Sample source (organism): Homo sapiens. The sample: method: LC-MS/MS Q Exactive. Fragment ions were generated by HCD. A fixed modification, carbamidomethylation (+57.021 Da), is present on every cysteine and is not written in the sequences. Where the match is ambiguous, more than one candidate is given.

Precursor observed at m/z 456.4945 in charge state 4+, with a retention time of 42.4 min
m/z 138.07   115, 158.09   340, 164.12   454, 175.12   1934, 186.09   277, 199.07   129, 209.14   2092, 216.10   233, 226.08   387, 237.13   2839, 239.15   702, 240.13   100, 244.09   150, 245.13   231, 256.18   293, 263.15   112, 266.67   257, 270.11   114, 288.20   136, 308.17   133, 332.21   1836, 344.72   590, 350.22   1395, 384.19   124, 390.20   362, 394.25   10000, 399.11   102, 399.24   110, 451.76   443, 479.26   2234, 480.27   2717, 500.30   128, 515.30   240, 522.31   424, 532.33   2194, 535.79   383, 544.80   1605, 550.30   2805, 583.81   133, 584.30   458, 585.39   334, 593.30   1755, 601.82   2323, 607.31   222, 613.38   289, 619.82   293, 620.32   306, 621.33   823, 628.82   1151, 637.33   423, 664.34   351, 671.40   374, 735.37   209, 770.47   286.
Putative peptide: HVLEAANEGDVRPFIR (confidence 0.99)
Modified residues: none | Molecular formula: C80H127N25O24 | Mass error: +0.2 ppm | Backbone bonds with an ion: 13 of 15 | Protein match: Protein adenylyltransferase FICD (FICD, Q9BVA6) | Species: Homo sapiens | Order not fixed by the main ion series: H1-V2, P13-F14
Peaks accounted for:
  158.09 y1-NH3
  175.12 y1
  186.09 internal AN
  209.14 a2
  216.10 internal NE-CO
  226.08 internal NE-H2O
  237.13 b2
  240.13 b4 2+
  244.09 internal NE
  245.13 internal PF
  256.18 internal VR
  266.67 y4 2+
  288.20 y2
  332.21 b3-H2O
  344.72 y5 2+
  350.22 b3
  394.25 y6 2+
  451.76 y7 2+
  479.26 b4
  480.27 y8 2+
  500.30 internal VRPF
  515.30 y4-NH3
  522.31 a5
  532.33 y4
  535.79 y9-H2O 2+
  544.80 y9 2+
  550.30 b5
  593.30 y10-NH3 2+
  601.82 y10 2+
  621.33 b6
  628.82 y11-NH3 2+
  637.33 y11 2+
  664.34 y12-NH3 2+
  671.40 y5-NH3
  735.37 b7
  770.47 y6-NH3